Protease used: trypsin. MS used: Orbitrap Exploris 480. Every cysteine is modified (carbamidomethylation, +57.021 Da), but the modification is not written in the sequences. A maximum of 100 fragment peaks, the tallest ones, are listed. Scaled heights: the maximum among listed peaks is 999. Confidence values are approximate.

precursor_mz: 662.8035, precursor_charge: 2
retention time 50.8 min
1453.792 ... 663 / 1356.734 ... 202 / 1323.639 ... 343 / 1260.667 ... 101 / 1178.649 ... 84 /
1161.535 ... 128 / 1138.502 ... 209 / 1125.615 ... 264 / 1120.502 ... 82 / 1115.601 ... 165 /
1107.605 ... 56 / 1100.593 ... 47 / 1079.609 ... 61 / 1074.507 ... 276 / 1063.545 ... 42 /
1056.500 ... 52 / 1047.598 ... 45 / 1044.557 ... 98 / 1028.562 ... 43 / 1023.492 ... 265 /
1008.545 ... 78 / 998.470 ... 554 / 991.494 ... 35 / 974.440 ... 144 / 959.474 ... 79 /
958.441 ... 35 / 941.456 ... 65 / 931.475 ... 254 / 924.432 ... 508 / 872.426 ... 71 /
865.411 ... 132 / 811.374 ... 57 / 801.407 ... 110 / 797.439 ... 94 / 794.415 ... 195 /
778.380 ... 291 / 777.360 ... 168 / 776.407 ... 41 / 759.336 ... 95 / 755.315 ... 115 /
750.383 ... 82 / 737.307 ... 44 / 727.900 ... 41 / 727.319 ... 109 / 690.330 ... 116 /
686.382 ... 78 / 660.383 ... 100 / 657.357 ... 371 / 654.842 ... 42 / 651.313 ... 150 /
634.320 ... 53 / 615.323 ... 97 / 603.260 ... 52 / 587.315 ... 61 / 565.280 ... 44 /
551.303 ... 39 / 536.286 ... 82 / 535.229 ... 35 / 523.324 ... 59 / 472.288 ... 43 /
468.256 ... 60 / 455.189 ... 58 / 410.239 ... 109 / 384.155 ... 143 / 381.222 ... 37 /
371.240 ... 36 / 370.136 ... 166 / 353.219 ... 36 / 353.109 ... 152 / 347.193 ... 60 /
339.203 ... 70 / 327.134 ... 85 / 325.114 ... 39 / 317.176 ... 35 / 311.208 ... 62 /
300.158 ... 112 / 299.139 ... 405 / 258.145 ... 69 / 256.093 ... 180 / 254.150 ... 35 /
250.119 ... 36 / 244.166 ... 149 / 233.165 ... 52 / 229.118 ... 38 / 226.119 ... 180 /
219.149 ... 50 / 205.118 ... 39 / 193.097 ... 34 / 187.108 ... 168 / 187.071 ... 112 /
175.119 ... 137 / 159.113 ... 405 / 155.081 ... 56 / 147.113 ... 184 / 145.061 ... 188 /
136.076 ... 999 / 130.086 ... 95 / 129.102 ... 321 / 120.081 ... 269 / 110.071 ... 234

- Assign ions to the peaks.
  m/z 147.113: y1+
m/z 244.166: y2+
m/z 381.222: y3+
m/z 468.256: y4+
m/z 615.323: y5+
m/z 778.380: y6+
m/z 941.456: y7+
m/z 998.470: y8+
m/z 1161.535: y9+
m/z 327.134: b2+
m/z 384.155: b3+
m/z 129.102: y1-H2O+
m/z 130.086: y1-NH3+
m/z 924.432: y7-NH3+
m/z 299.139: a2+
m/z 535.229: YFSH internal
m/z 110.071: immonium H
m/z 120.081: immonium F
m/z 136.076: immonium Y

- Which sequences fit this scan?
  YYGYYFSHPK [0.99]

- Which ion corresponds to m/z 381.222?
  mz=381.222; ion=y3+; description=the last 3 residues (HPK), charge 1+

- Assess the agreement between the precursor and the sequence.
  That is an error of 0.0 ppm, since the calculated m/z is 662.8035.

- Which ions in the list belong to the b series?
  b2 and b3.